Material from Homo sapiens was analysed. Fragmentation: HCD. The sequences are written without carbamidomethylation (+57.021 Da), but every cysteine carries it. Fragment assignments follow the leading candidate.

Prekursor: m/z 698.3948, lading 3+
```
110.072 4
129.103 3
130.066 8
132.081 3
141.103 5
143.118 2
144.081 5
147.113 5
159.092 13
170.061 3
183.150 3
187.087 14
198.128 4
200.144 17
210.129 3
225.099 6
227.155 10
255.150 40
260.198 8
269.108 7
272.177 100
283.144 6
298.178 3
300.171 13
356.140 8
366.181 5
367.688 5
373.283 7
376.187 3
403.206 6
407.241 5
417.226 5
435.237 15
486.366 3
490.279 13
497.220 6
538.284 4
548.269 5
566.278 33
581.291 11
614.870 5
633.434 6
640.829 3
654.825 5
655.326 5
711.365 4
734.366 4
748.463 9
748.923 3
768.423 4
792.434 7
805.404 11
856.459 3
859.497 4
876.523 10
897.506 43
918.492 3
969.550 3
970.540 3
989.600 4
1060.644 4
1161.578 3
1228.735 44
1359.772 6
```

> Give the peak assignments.
110.072: Imm-H, 129.103: y1-H2O, 147.113: y1, 159.092: Imm-W, 225.099: int SH, 260.198: y2, 269.108: int HM, 272.177: a2, 298.178: int PLS, 300.171: b2, 356.140: int SHM, 373.283: y3, 376.187: int DFL, 435.237: int PLSH, 486.366: y4, 566.278: int PLSHM, 614.870: y11++, 633.434: y5, 748.463: y6, 748.923: y13++, 792.434: y14++, 859.497: y7-NH3, 876.523: y7, 897.506: y16++, 989.600: y8, 1060.644: y9, 1228.735: y11, 1359.772: y12

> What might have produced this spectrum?
1. WIPLSHMPAALQDFLLLK, probability 0.99

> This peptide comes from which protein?
Dehydrogenase/reductase SDR family member 9 (DHRS9, Q9BPW9), residues 291 to 308.